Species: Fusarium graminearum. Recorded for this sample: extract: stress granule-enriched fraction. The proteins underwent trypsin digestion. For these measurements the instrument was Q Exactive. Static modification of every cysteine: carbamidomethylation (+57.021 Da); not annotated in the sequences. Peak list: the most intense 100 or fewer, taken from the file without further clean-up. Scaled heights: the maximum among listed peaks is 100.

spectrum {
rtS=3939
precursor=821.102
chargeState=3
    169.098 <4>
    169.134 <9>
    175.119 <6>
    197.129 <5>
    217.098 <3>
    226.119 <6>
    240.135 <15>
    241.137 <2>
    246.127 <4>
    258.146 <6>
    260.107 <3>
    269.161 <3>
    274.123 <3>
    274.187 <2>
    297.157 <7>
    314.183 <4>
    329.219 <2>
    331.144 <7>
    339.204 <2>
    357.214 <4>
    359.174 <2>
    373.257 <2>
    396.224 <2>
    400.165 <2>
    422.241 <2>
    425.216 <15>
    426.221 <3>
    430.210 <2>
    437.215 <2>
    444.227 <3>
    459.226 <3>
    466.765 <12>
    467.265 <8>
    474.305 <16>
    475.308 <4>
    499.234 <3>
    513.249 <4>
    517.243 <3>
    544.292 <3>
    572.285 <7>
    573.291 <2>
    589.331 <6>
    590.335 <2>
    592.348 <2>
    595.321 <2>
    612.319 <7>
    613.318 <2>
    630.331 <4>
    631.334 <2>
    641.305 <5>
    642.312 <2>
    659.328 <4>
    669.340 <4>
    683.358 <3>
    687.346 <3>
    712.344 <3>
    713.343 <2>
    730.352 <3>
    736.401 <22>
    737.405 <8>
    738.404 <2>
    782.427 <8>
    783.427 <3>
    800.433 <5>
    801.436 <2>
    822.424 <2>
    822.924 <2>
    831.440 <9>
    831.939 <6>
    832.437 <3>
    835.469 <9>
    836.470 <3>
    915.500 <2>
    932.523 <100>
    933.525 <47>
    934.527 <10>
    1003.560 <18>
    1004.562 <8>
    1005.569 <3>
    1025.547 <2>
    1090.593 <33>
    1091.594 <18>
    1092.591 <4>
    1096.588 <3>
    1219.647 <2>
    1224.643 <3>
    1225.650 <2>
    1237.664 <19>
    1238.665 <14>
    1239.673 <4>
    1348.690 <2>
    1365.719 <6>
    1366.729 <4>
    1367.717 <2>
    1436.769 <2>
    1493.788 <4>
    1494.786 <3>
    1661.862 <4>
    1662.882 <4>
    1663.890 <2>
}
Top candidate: GTVVCIGLPAGAQFSAPVFDTVVR
Estimated confidence: 0.99
Chemical formula: C111H177N29O32S
Explained intensity: 91%
Cleavages seen: 20 of 23
Protein match: alcohol dehydrogenase (FUG_LOCUS474722, A0A2H3HJW1)
Position in protein: 269-292
Observed mass: 2460.284 Da
Stretches of unproven order: G1-V3, P9-A10
Matched peaks:
int(PA) 169.098
int(PV-CO) 169.134
y1 175.119
int(PV) 197.129
int(PAG) 226.119
b3-H2O 240.135
b3-H2O iso1 241.137
int(CI-CO) 246.127
b3 258.146
int(VC) 260.107
int(CI) 274.123
y2 274.187
int(PAGA) 297.157
a4 329.219
int(CIG) 331.144
b4-H2O 339.204
b4 357.214
int(VVC) 359.174
y3 373.257
int(PAGAQ) 425.216
int(PAGAQ) iso1 426.221
int(VCIG) 430.210
int(CIGL) 444.227
int(PVFD) 459.226
y8(2+) 466.765
y8(2+) iso1 467.265
y4 474.305
y4 iso1 475.308
b5-H2O 499.234
b5 517.243
int(PAGAQF) 572.285
int(PAGAQF) iso1 573.291
y5 589.331
y5 iso1 590.335
b6-H2O 612.319
b6-H2O iso1 613.318
b6 630.331
b6 iso1 631.334
b7-H2O 669.340
y12(2+) 683.358
b7 687.346
y6 736.401
y6 iso1 737.405
y6 iso2 738.404
b8-H2O 782.427
b8-H2O iso1 783.427
b8 800.433
b8 iso1 801.436
y16-NH3(2+) 822.924
y16(2+) 831.440
y16(2+) iso1 831.939
y16(2+) iso2 832.437
y7 835.469
y7 iso1 836.470
y8-NH3 915.500
y8 932.523
y8 iso1 933.525
y8 iso2 934.527
y9 1003.560
y9 iso1 1004.562
y9 iso2 1005.569
b11 1025.547
y10 1090.593
y10 iso1 1091.594
y10 iso2 1092.591
b12 1096.588
y11-H2O 1219.647
b13 1224.643
b13 iso1 1225.650
y11 1237.664
y11 iso1 1238.665
y11 iso2 1239.673
y12-NH3 1348.690
y12 1365.719
y12 iso1 1366.729
y13 1436.769
y14 1493.788
y14 iso1 1494.786
y16 1661.862